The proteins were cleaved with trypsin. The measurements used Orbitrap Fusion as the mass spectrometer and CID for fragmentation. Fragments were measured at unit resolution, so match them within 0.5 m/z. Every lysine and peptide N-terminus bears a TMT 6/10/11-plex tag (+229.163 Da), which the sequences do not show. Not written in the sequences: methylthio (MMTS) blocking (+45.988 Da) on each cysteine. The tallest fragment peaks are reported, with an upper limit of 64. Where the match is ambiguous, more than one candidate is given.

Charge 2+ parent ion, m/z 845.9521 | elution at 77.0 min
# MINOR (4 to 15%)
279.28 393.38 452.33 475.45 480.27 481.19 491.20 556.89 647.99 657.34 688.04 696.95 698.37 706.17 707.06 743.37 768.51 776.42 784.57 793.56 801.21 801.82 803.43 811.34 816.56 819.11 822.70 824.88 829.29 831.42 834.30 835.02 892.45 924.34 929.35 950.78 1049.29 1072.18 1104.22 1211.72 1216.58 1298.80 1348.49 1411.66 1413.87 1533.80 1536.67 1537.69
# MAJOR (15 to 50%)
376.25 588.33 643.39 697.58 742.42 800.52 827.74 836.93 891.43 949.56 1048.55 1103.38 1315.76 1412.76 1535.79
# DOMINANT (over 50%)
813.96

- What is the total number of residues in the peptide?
  10 residues long.

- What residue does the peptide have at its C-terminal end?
  Lysine, symbol K.

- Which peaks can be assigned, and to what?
  376.25 y1, 393.38 b1, 452.33 a2, 475.45 y2 or y6++, 480.27 b2, 588.33 y3, 643.39 b3, 742.42 b4, 743.37 b4 isotope, 800.52 y5, 836.93 parent-H2O++, 891.43 b5, 892.45 b5 isotope, 949.56 y6, 1048.55 y7, 1103.38 b7, 1104.22 b7 isotope, 1211.72 y8, 1216.58 b8, 1298.80 y9, 1315.76 b9

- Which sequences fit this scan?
  1. YSYVCPDLVK - 0.99

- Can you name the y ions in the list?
  y1, y3, y5, y6, y7, y8 and y9.

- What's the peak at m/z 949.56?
  m/z 949.56 corresponds to y6, i.e. the last 6 residues (CPDLVK), charge 1+.

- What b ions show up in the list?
  b1, b2, b3, b4, b5, b7, b8 and b9.

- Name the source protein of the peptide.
  Actin-related protein 3 (ACTR3, P61158), residues 231 to 240.